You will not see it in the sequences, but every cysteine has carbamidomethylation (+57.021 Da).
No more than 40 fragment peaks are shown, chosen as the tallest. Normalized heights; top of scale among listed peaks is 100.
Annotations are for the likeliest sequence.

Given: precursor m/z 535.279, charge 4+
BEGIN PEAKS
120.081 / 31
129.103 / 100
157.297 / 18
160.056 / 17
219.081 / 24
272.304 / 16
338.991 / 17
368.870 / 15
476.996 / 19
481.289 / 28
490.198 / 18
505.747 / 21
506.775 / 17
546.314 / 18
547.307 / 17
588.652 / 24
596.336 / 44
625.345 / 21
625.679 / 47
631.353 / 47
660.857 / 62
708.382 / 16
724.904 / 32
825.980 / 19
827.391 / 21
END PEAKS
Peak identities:
ion	m/z
F immonium	120.081
a2	219.081
y7^2	481.289
b4	490.198
y4-H2O	546.314
y14^3	588.652
y9^2	596.336
y15^3	631.353
y10^2	660.857
y11^2	724.904
Peptide call: DMKDSIKETEQRIKNFR
P(correct): 0.90
Monoisotopic mass: 2137.0950 Da
Share of listed intensity explained: 46%
Bonds covered: 7 of 16
Source protein: Uncharacterized protein LOC113500639 (LOC113500639, A0A7E5W9H9)
Species: Trichoplusia ni
Precursor neutral mass: 2137.087 Da

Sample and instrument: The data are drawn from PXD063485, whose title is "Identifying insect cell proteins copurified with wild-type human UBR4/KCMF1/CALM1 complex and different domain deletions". Origin (species): Trichoplusia ni. Experimental condition: strain: High Five cells; material: purified recombinant human UBR4/KCMF1/CALM1 complex with copurified insect proteins; extract: HisTrap affinity and size-exclusion purification. The proteins underwent Asp-N digestion. Fragment spectra were generated by HCD and measured on Orbitrap Exploris 480.